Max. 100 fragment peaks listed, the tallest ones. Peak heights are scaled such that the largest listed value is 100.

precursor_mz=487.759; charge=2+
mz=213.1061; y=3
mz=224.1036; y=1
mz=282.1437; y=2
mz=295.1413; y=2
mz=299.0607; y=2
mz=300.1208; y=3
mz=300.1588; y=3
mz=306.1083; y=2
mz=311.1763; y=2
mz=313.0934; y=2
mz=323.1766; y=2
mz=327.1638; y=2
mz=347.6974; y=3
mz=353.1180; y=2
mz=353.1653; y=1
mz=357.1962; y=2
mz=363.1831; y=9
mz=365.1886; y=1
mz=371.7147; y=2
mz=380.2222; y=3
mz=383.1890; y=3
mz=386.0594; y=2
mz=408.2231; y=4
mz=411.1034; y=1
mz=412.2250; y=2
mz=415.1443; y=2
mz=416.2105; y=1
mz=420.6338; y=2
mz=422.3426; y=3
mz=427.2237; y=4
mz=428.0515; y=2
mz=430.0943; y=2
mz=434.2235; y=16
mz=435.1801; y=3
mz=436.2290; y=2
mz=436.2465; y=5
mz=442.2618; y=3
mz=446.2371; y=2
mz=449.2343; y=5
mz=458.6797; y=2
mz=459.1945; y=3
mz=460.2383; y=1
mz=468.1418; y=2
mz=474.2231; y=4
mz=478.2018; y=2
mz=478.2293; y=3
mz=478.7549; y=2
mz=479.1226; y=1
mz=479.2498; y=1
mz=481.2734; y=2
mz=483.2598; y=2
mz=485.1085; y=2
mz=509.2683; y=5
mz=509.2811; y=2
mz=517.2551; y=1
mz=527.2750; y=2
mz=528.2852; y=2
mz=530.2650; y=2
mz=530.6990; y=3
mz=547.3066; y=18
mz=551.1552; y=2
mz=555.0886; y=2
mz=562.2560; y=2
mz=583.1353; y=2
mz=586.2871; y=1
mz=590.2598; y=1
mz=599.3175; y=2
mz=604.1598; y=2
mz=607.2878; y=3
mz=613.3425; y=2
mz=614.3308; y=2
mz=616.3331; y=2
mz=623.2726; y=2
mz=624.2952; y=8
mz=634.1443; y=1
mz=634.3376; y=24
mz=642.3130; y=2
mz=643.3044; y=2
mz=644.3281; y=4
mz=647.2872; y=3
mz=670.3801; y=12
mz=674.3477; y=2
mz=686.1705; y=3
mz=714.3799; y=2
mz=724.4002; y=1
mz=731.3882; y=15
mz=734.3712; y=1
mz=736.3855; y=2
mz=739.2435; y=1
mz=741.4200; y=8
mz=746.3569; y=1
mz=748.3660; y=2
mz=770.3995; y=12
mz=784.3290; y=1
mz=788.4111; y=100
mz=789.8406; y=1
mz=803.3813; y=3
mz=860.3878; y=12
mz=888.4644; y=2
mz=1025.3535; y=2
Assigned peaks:
* 363.1831 = y(3)
* 434.2235 = y(4)
* 547.3066 = y(5)
* 634.3376 = y(6)
* 731.3882 = y(7)
* 788.4111 = y(8)
* 416.2105 = y(4)-H2O
* 616.3331 = y(6)-H2O
* 357.1962 = y(7)-H2O++
* 770.3995 = y(8)-H2O
* 478.7549 = p-H2O++
* 479.2498 = p-NH3++
Putative IDs:
1. SVGPSLATDK, probability 99%
Mods: none | Formula: C41H71N11O16 | Share of listed intensity explained: 48% | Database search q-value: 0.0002 | Protein's organism: Bos taurus | Order not shown by the fragments: S1-V2, T8-K10

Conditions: The sample is from Bos taurus. Sample conditions: material: pool of 4 embryos; time: 8-12 cell stage. Enzyme used for proteolysis: trypsin. The instrument used was timsTOF.